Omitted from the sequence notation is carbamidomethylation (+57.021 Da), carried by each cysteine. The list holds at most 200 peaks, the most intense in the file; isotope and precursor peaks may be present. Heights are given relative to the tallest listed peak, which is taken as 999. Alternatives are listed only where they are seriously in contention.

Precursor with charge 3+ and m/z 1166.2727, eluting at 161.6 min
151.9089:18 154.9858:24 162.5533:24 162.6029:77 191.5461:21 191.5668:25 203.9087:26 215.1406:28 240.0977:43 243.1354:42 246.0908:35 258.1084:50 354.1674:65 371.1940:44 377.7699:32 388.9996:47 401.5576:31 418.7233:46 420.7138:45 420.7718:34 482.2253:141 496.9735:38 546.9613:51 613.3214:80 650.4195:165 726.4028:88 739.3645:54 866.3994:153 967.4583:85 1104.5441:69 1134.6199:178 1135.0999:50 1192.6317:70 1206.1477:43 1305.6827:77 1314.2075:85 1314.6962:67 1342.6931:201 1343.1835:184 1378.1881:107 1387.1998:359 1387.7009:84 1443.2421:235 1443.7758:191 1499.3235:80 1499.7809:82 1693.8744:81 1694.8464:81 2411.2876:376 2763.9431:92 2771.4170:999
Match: ELEQLLSGSEGSPLLLHQNFLSFANSSPGVGVR[Methyl]
Reliability: doubtful
Neutral mass: 3495.796 Da
Ion assignments: a2 = 215.1406, int EQ-H2O = 240.0977, b2 = 243.1354, int EQ = 258.1084, b3-H2O = 354.1674, int LEQ = 371.1940, b4-H2O = 482.2253, b5 = 613.3214, b6 = 726.4028, y23++ = 1206.1477, y25-NH3++ = 1305.6827, y26++ = 1342.6931, y26++ 13C = 1343.1835, y16 = 1693.8744, y23 = 2411.2876, y27 = 2771.4170

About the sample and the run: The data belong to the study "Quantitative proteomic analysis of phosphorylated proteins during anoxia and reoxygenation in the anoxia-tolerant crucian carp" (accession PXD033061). Organism of origin: Carassius carassius. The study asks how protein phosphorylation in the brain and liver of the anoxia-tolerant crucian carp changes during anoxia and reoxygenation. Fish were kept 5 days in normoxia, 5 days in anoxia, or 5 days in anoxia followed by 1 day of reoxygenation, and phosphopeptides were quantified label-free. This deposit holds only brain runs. Sample details: material: brain; extract: phosphopeptides (TiO2 enrichment). The enzyme used for digestion was trypsin. Acquisition instrument: Q Exactive.